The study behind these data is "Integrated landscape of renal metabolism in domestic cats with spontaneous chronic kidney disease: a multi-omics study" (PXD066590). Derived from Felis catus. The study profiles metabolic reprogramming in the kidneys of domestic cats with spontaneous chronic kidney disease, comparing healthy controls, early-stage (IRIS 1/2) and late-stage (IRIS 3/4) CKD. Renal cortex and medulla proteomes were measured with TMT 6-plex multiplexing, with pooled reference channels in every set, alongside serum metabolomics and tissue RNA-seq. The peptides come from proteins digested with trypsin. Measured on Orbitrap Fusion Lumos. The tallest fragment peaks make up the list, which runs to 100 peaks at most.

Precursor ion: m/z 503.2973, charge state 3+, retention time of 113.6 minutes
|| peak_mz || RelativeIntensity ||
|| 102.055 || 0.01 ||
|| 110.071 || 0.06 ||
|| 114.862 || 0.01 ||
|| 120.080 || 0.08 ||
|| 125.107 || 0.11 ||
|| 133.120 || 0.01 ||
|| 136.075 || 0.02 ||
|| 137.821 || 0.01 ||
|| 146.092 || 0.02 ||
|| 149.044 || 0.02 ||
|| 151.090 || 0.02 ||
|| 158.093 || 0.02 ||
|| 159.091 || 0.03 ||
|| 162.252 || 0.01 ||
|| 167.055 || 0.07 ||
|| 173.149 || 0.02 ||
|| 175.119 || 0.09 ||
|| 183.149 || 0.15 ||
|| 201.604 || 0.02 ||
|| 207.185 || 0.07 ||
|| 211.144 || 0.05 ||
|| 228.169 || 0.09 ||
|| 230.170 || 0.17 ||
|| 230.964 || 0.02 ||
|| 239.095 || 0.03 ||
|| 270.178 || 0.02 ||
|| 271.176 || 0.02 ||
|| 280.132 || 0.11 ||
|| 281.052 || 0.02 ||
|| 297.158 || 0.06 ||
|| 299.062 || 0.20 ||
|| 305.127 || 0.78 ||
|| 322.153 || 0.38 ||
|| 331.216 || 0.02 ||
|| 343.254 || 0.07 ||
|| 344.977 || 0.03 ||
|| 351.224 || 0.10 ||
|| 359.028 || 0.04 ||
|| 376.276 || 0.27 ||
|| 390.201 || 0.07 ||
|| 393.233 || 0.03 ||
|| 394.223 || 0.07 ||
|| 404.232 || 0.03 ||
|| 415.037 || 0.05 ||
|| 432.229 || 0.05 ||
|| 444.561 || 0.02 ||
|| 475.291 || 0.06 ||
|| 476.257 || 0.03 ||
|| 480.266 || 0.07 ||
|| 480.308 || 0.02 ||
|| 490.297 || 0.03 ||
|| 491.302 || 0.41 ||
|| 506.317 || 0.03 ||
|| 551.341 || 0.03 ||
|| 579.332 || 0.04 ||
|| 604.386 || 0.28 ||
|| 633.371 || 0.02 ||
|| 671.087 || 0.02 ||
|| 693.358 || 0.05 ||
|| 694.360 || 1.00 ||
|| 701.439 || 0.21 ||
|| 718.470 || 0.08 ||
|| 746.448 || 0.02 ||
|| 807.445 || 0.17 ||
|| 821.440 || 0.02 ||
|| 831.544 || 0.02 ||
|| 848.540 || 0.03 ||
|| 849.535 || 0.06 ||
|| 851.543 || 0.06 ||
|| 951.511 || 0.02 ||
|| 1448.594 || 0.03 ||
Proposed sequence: [TMT6plex]-YSVDIPLDK[TMT6plex]
Estimated confidence: very strong
PTMs: a TMT 6/10/11-plex tag on the N-terminus and a TMT 6/10/11-plex tag on K9
Calculated monoisotopic mass: 1506.8699 Da
Cleavages seen: 8 of 8
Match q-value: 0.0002
Protein match: 60S ribosomal protein L27 (RPL27, A0ABI7WPE6)
Position in protein: 108-116
Taxon: Felis catus
Precursor neutral mass: 1506.870 Da
Fragment matches: imm(Y) at 136.075; internal-IP-CO at 183.149; internal-IP at 211.144; tag ion at 230.170; y4++ at 351.224; y1 at 376.276; b1 at 393.233; b2 at 480.266; y2 at 491.302; a3 at 551.341; b3 at 579.332; y3 at 604.386; b4 at 694.360; y4 at 701.439; b5 at 807.445